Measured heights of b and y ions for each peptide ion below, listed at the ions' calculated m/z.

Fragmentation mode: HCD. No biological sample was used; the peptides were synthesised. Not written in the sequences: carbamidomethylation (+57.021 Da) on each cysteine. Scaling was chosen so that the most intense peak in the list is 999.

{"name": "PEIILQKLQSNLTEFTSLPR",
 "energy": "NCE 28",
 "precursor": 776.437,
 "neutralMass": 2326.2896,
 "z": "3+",
 "ms2": {"175.119": [149, "y1"], "227.103": [816, "b2"], "272.172": [255, "y2"], "340.187": [796, "b3"], "453.271": [447, "b4"], "472.288": [252, "y4"], "532.329": [54, "b9^2"], "566.355": [286, "b5"], "573.336": [374, "y5"], "632.867": [191, "b11^2"], "689.409": [180, "b12^2"], "694.413": [276, "b6"], "720.404": [622, "y6"], "739.932": [80, "b13^2"], "817.449": [219, "y14^2"], "849.446": [712, "y7"], "881.478": [285, "y15^2"], "938.020": [484, "y16^2"], "950.494": [999, "y8"], "994.562": [523, "y17^2"], "1051.104": [613, "y18^2"], "1177.621": [175, "y10"], "1392.712": [75, "y12"], "1505.796": [58, "y13"]}}

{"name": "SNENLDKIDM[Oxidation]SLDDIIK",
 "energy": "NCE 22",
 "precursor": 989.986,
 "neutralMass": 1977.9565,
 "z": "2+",
 "ms2": {"147.113": [450, "y1"], "260.197": [659, "y2"], "331.125": [106, "b3"], "373.281": [529, "y3"], "445.168": [164, "b4"], "488.308": [864, "y4"], "558.252": [418, "b5"], "603.335": [234, "y5"], "653.850": [135, "y11^2"], "673.279": [581, "b6"], "716.419": [152, "y6"], "767.905": [117, "y13^2"], "801.374": [213, "b7"], "803.451": [162, "y7"], "803.849": [999, "b14^2"], "824.927": [807, "y14^2"], "860.391": [466, "b15^2"], "889.448": [342, "y15^2"], "914.458": [546, "b8"], "916.933": [461, "b16^2"], "950.486": [886, "y8"], "1029.485": [753, "b9"], "1065.513": [734, "y9"], "1176.520": [159, "b10"], "1178.597": [441, "y10"], "1306.692": [403, "y11"], "1421.719": [210, "y12"], "1491.663": [436, "b13"], "1606.690": [365, "b14"], "1719.774": [347, "b15"], "1832.858": [138, "b16"]}}

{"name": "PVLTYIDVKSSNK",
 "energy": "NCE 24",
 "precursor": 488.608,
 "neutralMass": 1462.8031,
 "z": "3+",
 "ms2": {"131.081": [9, "y2^2"], "147.113": [54, "y1"], "197.128": [298, "b2"], "261.156": [24, "y2"], "282.161": [33, "y5^2"], "310.213": [75, "b3"], "331.695": [426, "y6^2"], "348.188": [9, "y3"], "389.209": [35, "y7^2"], "411.260": [40, "b4"], "435.220": [124, "y4"], "445.751": [33, "y8^2"], "527.282": [138, "y9^2"], "563.315": [86, "y5"], "574.324": [78, "b5"], "577.806": [272, "y10^2"], "634.348": [999, "y11^2"], "662.383": [35, "y6"], "683.882": [194, "y12^2"], "687.408": [17, "b6"], "777.410": [106, "y7"], "802.435": [136, "b7"], "890.494": [42, "y8"], "1053.557": [36, "y9"], "1154.605": [16, "y10"]}}

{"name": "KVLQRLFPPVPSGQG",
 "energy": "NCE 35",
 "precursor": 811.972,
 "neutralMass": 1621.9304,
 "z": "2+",
 "ms2": {"204.098": [97, "y2"], "228.171": [13, "b2"], "261.119": [130, "y3"], "341.255": [18, "b3"], "348.151": [90, "y4"], "443.287": [22, "b7^2"], "445.204": [999, "y5"], "491.813": [143, "b8^2"], "540.340": [132, "b9^2"], "544.273": [25, "y6"], "589.874": [88, "b10^2"], "625.414": [125, "b5"], "638.400": [32, "b11^2"], "641.325": [38, "y7"], "738.378": [455, "y8"], "738.498": [92, "b6"], "774.456": [19, "b14^2"], "885.567": [460, "b7"], "982.620": [80, "b8"], "1079.672": [45, "b9"], "1154.632": [18, "y11"], "1178.741": [522, "b10"], "1282.690": [21, "y12"], "1395.774": [52, "y13"], "1419.847": [15, "b13"]}}

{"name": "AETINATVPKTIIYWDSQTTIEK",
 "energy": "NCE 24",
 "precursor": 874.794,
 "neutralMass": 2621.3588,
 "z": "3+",
 "ms2": {"201.087": [330, "b2"], "276.155": [149, "y2"], "302.135": [456, "b3"], "415.219": [134, "b4"], "490.287": [203, "y4"], "563.809": [235, "b11^2"], "800.415": [284, "b8"], "806.425": [447, "y7"], "911.983": [976, "y15^2"], "921.452": [969, "y8"], "1012.041": [570, "y17^2"], "1047.560": [293, "y18^2"], "1104.581": [999, "y19^2"], "1107.532": [646, "y9"], "1161.123": [200, "y20^2"], "1211.647": [272, "y21^2"], "1239.694": [335, "b12"], "1270.595": [750, "y10"], "1383.679": [275, "y11"]}}

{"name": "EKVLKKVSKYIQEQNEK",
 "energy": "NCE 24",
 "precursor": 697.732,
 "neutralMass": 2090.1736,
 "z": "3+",
 "ms2": {"147.113": [214, "y1"], "258.145": [159, "b2"], "276.155": [56, "y2"], "357.213": [296, "b3"], "390.198": [58, "y3"], "470.297": [81, "b4"], "518.257": [135, "y4"], "520.845": [469, "b9^2"], "590.304": [83, "y9^2"], "598.392": [89, "b5"], "602.377": [281, "b10^2"], "633.820": [186, "y10^2"], "647.299": [235, "y5"], "658.919": [519, "b11^2"], "683.354": [249, "y11^2"], "722.948": [205, "b12^2"], "726.487": [102, "b6"], "747.402": [466, "y12^2"], "775.358": [499, "y6"], "787.469": [178, "b13^2"], "811.449": [421, "y13^2"], "851.499": [135, "b14^2"], "867.991": [779, "y14^2"], "888.442": [320, "y7"], "908.520": [128, "b15^2"], "917.525": [999, "y15^2"], "973.041": [368, "b16^2"], "1051.505": [311, "y8"]}}

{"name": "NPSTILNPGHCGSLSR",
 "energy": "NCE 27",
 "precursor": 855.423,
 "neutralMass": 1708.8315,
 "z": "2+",
 "ms2": {"212.103": [126, "b2"], "400.183": [100, "b4"], "513.267": [148, "b5"], "626.351": [198, "b6"], "706.359": [98, "y13^2"], "740.394": [139, "b7"], "749.875": [225, "y14^2"], "798.402": [221, "y15^2"], "970.452": [999, "y9"], "1084.495": [537, "y10"], "1197.579": [389, "y11"], "1310.663": [220, "y12"], "1411.711": [124, "y13"]}}

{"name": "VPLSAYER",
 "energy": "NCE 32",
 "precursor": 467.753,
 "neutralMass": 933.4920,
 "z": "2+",
 "ms2": {"175.119": [67, "y1"], "197.128": [117, "b2"], "304.162": [11, "y2"], "310.213": [12, "b3"], "369.693": [4, "y6^2"], "397.245": [8, "b4"], "418.219": [463, "y7^2"], "467.225": [61, "y3"], "538.262": [127, "y4"], "625.294": [999, "y5"], "738.378": [617, "y6"], "835.431": [260, "y7"]}}

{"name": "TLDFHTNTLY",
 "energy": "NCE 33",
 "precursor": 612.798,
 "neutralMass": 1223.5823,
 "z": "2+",
 "ms2": {"182.081": [999, "y1"], "215.139": [426, "b2"], "295.165": [189, "y2"], "330.166": [97, "b3"], "415.196": [55, "b7^2"], "465.719": [54, "b8^2"], "477.234": [29, "b4"], "614.293": [249, "b5"], "715.341": [214, "b6"], "748.362": [56, "y6"], "829.384": [391, "b7"], "930.432": [774, "b8"], "1010.458": [178, "y8"], "1043.516": [103, "b9"]}}